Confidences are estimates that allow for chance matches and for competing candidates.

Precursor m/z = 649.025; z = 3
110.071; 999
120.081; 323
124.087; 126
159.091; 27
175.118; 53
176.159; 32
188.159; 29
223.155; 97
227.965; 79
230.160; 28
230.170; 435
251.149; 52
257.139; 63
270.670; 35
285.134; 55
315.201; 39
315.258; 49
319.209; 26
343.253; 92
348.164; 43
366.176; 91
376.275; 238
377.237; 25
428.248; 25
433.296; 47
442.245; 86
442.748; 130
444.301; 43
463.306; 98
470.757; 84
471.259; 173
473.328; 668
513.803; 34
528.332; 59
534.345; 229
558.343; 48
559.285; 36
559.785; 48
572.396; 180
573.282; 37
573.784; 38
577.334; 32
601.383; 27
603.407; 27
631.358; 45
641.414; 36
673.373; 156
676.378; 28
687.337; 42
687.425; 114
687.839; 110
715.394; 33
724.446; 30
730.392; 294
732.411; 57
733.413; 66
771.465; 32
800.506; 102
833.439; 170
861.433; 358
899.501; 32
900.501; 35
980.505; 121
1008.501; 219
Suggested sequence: [TMT6plex]-LTNDGMFHLDVPK[TMT6plex]
Assignment confidence: 99%
Mods: a TMT 6/10/11-plex tag on the N-terminus and a TMT 6/10/11-plex tag on K13 | Monoisotopic mass: 1944.0545 Da | Share of listed intensity explained: 70% | Measured neutral mass: 1944.053 Da | Order taken from the database: none
Identified fragments: 376.275: y1, 473.328: y2, 572.396: y3, 687.425: y4, 800.506: y5, 343.253: b1, 444.301: b2, 558.343: b3, 673.373: b4, 730.392: b5, 861.433: b6, 1008.501: b7, 573.282: b8^2+, 687.337: b10^2+, 315.258: a1, 833.439: a6, 980.505: a7, 223.155: HL-CO internal, 251.149: HL internal, 257.139: FH-CO internal, 285.134: FH internal, 366.176: HLD internal, 110.071: immonium H, 120.081: immonium F, 230.170: intact tag, 573.784: b8^2+ isotope

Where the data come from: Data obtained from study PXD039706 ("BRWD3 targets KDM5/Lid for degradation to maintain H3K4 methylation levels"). Organism of origin: Drosophila melanogaster. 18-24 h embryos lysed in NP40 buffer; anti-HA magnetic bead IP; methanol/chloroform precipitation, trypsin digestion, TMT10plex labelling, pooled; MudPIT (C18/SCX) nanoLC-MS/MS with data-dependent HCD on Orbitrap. Experimental condition: material: embryos; time: 18-24 h after egg laying; extract: anti-HA immunoprecipitation; mixed conditions: BRWD3-HA IP and Oregon-R control IP, 3 replicates each. Digestion enzyme: trypsin. Setup: Orbitrap Fusion, HCD.